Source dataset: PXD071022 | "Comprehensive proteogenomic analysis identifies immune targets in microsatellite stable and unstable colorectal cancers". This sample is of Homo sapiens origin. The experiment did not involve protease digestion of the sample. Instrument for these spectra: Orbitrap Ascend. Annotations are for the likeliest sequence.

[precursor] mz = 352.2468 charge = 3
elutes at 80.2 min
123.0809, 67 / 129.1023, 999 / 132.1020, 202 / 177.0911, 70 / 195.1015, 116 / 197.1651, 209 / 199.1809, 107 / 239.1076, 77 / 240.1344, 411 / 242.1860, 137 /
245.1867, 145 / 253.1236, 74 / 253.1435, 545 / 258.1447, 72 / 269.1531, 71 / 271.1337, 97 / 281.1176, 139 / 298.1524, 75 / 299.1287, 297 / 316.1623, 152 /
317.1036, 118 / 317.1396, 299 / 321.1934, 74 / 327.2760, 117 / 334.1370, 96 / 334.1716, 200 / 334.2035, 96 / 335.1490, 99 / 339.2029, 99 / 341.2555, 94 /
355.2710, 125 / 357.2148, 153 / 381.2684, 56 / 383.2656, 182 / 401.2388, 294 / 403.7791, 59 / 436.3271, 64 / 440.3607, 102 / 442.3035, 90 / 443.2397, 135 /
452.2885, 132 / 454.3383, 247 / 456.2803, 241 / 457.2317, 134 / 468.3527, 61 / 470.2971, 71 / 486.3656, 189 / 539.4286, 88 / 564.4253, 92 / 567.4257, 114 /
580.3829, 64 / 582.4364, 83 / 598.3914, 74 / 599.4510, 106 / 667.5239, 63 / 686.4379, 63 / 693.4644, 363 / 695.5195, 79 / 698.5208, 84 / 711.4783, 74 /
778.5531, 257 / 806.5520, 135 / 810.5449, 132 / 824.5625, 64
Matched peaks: 132.1020 -> y1, 245.1867 -> y2, 486.3656 -> y4, 698.5208 -> y6, 258.1447 -> b2, 357.2148 -> b3, 470.2971 -> b4, 810.5449 -> b7, 355.2710 -> y3-H2O, 468.3527 -> y4-H2O, 240.1344 -> b2-H2O, 339.2029 -> b3-H2O, 452.2885 -> b4-H2O, 442.3035 -> a4
Possible peptides:
1. KEVLVIKLI, probability 0.98
Mods: none
Molecular formula: C51H95N11O12
Monoisotopic mass: 1053.7162 Da
Intensity explained: 20%
Cleavages seen: 6 of 8
Protein match: SWI/SNF-related matrix-associated actin-dependent regulator of chromatin subfamily A containing DEAD/H box 1 (SMARCAD1, Q9H4L7)
Position in protein: 970-978
Taxon: Homo sapiens
Residues whose order the peaks leave open: K1-E2, I6-K7